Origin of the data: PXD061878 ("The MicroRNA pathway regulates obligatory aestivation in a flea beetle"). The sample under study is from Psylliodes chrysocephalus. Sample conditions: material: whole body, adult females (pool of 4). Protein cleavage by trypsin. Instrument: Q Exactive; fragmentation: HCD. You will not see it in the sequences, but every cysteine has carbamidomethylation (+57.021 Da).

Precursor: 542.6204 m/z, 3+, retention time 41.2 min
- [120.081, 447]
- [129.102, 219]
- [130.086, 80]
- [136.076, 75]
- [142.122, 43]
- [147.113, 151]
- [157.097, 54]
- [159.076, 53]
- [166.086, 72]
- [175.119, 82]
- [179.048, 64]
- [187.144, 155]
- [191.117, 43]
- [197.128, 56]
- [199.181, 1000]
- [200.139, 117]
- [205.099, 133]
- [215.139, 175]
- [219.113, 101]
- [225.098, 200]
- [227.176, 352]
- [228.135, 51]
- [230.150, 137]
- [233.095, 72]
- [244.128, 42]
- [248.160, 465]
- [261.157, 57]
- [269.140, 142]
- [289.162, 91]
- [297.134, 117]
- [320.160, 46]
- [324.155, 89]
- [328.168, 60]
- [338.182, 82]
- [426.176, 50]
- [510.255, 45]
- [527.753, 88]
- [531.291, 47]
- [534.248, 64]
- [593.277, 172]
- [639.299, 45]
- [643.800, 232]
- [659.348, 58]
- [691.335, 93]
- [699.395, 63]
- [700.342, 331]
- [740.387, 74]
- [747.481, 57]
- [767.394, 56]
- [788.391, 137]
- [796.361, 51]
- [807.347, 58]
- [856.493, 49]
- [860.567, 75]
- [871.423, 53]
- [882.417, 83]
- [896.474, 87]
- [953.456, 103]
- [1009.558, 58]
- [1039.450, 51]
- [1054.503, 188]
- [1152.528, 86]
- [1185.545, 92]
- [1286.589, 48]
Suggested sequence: LILTMTADKEFDTK
Assignment confidence: 99%
Alternative assignments: n/a
Theoretical neutral mass: 1624.8382 Da
Mass error: +0.7 ppm
Share of listed intensity explained: 65%
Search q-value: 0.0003
From protein: Presequence protease, mitochondrial (PSYICH_LOCUS6277, A0A9P0CNM9)
Position in protein: 503-516
Measured neutral mass: 1624.839 Da
Ion assignments:
mz,ion
120.081,imm. F
129.102,y1-H2O
130.086,y1-NH3
147.113,y1
187.144,int LT-CO
197.128,int LT-H2O
199.181,a2
205.099,int TM-CO
215.139,int LT
227.176,b2
230.150,y2-H2O
233.095,int TM
244.128,int DK
248.160,y2
510.255,y4
527.753,y9++
593.277,y10++
639.299,y5
643.800,y11++
691.335,y12-H2O++
700.342,y12++
767.394,y6
882.417,y7
953.456,y8
1054.503,y9
1185.545,y10
1286.589,y11